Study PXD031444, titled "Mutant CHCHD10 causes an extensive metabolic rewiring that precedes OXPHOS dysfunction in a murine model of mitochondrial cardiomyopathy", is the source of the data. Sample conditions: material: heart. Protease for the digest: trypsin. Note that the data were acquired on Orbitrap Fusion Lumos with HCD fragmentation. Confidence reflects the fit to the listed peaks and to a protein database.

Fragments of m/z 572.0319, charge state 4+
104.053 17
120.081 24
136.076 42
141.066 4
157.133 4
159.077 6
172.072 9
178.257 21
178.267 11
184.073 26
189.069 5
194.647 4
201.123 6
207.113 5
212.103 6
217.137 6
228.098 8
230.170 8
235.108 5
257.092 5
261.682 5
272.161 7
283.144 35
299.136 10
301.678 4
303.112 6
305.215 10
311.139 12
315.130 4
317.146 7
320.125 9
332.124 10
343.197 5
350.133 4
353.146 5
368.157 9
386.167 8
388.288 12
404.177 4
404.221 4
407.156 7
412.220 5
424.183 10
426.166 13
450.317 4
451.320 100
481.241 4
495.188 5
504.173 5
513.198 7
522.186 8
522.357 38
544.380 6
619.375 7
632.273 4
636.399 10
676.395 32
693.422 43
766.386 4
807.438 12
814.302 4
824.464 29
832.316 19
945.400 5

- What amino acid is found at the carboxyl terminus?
  The residue is lysine (K).

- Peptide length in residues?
  19 residues.

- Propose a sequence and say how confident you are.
  YFDSFGDLSSASAIMGNAK[TMTpro] (confident)

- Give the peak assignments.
  - y1, 451.320
- y2, 522.357
- y2²⁺, 261.682
- y3, 636.399
- y4, 693.422
- y5, 824.464
- b2, 311.139
- b3, 426.166
- b4, 513.198
- b7, 832.316
- b8, 945.400
- y3-NH3, 619.375
- y4-NH3, 676.395
- y5-NH3, 807.438
- y5-NH3²⁺, 404.221
- b4-H2O, 495.188
- b7-H2O, 814.302
- a2, 283.144
- SA-H2O internal, 141.066
- SA internal, 159.077
- GN internal, 172.072
- MG internal, 189.069
- LS internal, 201.123
- SF-CO internal, 207.113
- SF internal, 235.108
- SAI internal, 272.161
- MGN internal, 303.112
- SASA internal, 317.146
- FGD internal, 320.125
- FDS-H2O internal, 332.124
- ASAI internal, 343.197
- FDS internal, 350.133
- DSFG internal, 407.156
- imm. M, 104.053
- imm. F, 120.081
- imm. Y, 136.076
- tag ion, 305.215

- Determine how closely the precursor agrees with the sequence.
  m/z (calc) = 572.0324; error = -0.9 ppm.

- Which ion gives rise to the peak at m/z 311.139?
  m/z 311.139 = b2; the first 2 residues (YF), charge 1+.

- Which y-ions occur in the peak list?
  y1, y2, y3, y4 and y5.